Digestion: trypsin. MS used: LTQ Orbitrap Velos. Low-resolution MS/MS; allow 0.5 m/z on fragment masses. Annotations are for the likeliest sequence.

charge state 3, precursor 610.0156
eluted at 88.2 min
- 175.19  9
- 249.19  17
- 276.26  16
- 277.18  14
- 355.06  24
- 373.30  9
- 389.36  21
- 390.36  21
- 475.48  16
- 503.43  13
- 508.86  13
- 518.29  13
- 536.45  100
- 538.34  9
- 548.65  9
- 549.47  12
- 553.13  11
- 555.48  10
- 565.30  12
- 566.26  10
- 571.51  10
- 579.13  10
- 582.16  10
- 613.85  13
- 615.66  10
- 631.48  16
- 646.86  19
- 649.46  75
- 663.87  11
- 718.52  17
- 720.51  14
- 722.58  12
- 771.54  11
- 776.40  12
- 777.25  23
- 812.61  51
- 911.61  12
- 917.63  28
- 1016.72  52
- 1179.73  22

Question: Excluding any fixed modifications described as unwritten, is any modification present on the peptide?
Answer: None.

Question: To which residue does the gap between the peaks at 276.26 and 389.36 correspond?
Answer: Taking the difference yields 113.10, in agreement with leucine or isoleucine (L/I), residue mass 113.08.

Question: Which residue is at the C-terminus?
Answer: Arginine, i.e. R.

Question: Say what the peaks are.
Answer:
- y4, 536.45
- y5, 649.46
- b9, 1016.72
- y6, 812.61
- b8, 917.63
- b13^2+, 777.25
- b10, 1179.73
- y3, 389.36
- b11^2+, 646.86
- a2, 249.19
- y2, 276.26
- b5, 631.48
- b4, 503.43
- b9^2+, 508.86
- y7, 911.61
- y13^2+, 776.40
- b7-H2O, 771.54
- y1, 175.19

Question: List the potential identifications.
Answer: {"LYLIQGTQVYIFLTR": "high"}

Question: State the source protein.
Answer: Hemopexin (HPX, A0AC11BH07), residues 311 to 325; the same sequence is also encoded elsewhere (other genes: 1).

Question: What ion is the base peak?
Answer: The signal at m/z 536.45 is annotated y4: the last 4 residues (FLTR), charge 1+.

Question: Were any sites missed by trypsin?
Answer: Count: 0.

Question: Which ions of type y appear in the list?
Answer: y1, y2, y3, y4, y5, y6, y7 and y13.